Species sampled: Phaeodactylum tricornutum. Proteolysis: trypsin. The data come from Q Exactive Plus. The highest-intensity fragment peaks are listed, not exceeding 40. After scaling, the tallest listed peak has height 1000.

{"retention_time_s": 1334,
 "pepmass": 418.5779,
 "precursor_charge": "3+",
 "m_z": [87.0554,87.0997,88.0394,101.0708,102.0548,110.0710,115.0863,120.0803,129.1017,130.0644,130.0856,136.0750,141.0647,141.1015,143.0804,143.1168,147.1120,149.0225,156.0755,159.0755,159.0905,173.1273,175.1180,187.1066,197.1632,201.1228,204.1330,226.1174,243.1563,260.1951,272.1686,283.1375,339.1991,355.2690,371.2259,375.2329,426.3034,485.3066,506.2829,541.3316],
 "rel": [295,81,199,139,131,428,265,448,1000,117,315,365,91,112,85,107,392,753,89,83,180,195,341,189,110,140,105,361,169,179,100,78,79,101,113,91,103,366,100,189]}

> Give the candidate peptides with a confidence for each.
KLLADNGGPQIK
Conf.: 99%

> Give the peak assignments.
  147.1120 y1 +K
  260.1951 y2 +I
  485.3066 y4 +PQ
  243.1563 y4^2+
  355.2690 b3 +KLL
  426.3034 b4 +A
  541.3316 b5 +D
  129.1017 y1-H2O
  130.0856 y1-NH3
  371.2259 y3-NH3
  283.1375 GPQ internal
  339.1991 PQI internal
  87.0554 Imm-N
  88.0394 Imm-D
  101.0708 Imm-Q